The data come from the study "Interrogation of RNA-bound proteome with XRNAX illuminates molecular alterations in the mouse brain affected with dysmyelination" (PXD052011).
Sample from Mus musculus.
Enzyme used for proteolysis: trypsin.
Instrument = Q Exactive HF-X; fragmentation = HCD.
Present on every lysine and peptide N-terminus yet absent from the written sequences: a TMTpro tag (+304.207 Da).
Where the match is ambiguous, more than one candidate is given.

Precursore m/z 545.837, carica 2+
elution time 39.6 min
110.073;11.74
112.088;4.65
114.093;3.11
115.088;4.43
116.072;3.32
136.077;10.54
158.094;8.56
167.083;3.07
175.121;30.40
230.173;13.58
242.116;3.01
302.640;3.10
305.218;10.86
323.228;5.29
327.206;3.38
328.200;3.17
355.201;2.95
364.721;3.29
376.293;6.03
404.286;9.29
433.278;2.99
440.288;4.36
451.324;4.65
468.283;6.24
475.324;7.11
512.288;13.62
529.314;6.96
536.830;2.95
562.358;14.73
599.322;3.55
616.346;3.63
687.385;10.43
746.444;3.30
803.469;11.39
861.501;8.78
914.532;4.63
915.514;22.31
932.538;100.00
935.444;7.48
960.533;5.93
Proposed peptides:
  VASPSGLR [confident, 99%]
Chemical formula: C41[13C]7H84N12[15N]2O14
Monoisotopic mass: 1089.6467 Da
Backbone bonds with an ion: 6 of 7
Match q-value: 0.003
Organism: Mus musculus
Neutral mass: 1089.659 Da
Order not shown by the fragments: P4-S5
Peaks accounted for: y1 = 175.121, y5 = 529.314, y6 = 616.346, y7 = 687.385, b1 = 404.286, b2 = 475.324, b3 = 562.358, b5 = 746.444, b6 = 803.469, y1-NH3 = 158.094, y3-NH3 = 328.200, y5-NH3 = 512.288, y6-NH3 = 599.322, a1 = 376.293, precursor-H2O++ = 536.830, int PSG = 242.116, int PSGL = 355.201, imm. R-NH3 = 112.088, tag ion = 305.218